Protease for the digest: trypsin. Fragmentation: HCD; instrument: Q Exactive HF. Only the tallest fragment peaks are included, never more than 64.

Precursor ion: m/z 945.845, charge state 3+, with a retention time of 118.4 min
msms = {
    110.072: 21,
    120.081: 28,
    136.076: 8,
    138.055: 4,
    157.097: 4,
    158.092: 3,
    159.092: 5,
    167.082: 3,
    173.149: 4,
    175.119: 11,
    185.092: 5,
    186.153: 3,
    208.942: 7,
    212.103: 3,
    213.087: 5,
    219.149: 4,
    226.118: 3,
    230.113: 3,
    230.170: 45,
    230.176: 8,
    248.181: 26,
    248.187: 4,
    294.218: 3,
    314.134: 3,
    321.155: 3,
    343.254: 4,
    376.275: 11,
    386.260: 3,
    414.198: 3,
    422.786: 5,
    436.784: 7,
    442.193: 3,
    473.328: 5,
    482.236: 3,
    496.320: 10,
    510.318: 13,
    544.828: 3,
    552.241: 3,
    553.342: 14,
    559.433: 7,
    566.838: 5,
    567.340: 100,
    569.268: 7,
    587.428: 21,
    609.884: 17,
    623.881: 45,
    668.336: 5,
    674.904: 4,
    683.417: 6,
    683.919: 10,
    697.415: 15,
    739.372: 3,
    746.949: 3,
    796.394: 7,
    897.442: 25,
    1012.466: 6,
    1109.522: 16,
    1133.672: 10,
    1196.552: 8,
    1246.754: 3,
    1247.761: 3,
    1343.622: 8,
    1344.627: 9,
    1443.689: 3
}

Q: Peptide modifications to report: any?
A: Yes. The peptide carries the following: a TMT 6/10/11-plex tag on the N-terminus and a TMT 6/10/11-plex tag on K1.

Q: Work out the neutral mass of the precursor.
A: In daltons, 2834.513, from (m/z − 1.00728) × 3.

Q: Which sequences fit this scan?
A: (+229.16)-K(+229.16)PSTFNLFVFSPDTGAVSGSYR
Chance of being right: 0.99

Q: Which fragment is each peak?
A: b6++ = 567.340 | cleaved tag = 230.170 | b7++ = 623.881 | imm. F = 120.081 | y9 = 897.442 | b1 = 587.428 | y11 = 1109.522 | b8++ = 697.415 | b5++ = 510.318 | y1 = 175.119 | b6 = 1133.672 | y13 isotope = 1344.627 | imm. Y = 136.076 | y13 = 1343.622 | y12 = 1196.552 | y5 = 569.268 | b4++ = 436.784 | y8 = 796.394 | a1 = 559.433 | y10 = 1012.466 | int PD = 213.087 | int PS = 185.092 | y6 = 668.336 | int PS-CO = 157.097 | y2-NH3 = 321.155 | y1-NH3 = 158.092 | int PDTGA = 442.193 | b1++ = 294.218 | b7 isotope = 1247.761 | b7 = 1246.754 | int PS-H2O = 167.082 | int PDT = 314.134 | int TGA-H2O = 212.103 | b3++ = 386.260 | y4 = 482.236 | y5-NH3 = 552.241 | int TGA = 230.113 | b9++ = 746.949 | y7 = 739.372